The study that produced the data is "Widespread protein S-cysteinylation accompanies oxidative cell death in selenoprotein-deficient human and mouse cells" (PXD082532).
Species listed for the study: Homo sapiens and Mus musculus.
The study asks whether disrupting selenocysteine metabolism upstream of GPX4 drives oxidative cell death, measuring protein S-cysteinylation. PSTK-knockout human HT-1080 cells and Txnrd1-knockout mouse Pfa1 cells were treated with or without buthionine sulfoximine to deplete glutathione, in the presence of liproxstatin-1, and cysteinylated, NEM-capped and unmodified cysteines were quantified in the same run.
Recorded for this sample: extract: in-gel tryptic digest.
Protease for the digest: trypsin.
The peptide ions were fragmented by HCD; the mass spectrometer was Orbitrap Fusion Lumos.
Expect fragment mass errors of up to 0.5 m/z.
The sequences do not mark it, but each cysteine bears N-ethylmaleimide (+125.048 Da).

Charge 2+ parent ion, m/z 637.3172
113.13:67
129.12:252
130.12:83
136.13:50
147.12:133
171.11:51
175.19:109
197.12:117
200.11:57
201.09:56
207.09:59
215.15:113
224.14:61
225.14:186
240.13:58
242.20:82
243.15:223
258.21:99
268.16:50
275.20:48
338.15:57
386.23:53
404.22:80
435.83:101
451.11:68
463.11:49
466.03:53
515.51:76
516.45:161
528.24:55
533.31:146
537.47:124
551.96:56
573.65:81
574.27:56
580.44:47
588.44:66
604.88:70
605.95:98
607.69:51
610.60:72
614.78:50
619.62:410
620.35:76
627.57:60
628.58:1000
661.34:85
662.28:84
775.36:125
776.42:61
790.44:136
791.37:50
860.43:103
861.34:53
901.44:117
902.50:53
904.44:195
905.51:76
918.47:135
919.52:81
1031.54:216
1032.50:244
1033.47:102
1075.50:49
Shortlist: {"(ac)-EALQEKEEQK": 0.65}
Precursor neutral mass: 1272.620 Da
Peak identities: 628.58 = parent-18(2+), 129.12 = y1-18, 243.15 = b2, 1031.54 = y8, 225.14 = b2-18, 516.45 = y8(2+), 533.31 = y4, 790.44 = y6, 918.47 = y7, 147.12 = y1, 901.44 = y7-17, 215.15 = a2, 435.83 = b7(2+), 258.21 = y2-17, 661.34 = y5, 919.52 = y7+i, 404.22 = y3, 338.15 = b3-18, 551.96 = y9(2+), 902.50 = y7-17+i, 386.23 = y3-18, 791.37 = y6+i, 275.20 = y2